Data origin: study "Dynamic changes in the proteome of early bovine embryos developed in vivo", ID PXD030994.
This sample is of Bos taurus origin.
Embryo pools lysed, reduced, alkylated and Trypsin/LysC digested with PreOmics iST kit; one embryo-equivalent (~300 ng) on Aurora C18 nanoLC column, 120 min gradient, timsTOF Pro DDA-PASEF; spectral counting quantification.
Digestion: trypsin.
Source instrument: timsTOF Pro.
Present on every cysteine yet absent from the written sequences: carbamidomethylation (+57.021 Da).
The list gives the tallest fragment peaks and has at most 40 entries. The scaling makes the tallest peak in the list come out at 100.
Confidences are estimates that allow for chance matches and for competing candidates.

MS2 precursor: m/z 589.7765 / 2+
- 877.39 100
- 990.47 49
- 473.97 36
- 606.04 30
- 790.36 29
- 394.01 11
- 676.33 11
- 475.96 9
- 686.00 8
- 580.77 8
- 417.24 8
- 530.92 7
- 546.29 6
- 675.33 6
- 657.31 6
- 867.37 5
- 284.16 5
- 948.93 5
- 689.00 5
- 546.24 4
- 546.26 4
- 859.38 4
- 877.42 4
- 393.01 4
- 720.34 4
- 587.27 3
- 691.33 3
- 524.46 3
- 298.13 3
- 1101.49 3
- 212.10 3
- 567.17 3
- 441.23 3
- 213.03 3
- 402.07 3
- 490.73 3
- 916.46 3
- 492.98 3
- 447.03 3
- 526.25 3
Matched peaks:
546.29	y4
675.33	y5
790.36	y6
877.39	y7
990.47	y8
546.26	y9(2+)
657.31	y5-18
859.38	y7-18
284.16	b3-18
580.77	precursor-18(2+)
Match: STISDEEIER, 0.99
Modifications: none | Formula: C47H79N13O22 | Calculated mass: 1177.5463 Da | Precursor mass error: -6.6 ppm | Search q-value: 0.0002 | Species: Bos taurus | Neutral mass: 1177.538 Da | Order not fixed by the main ion series: E7-R10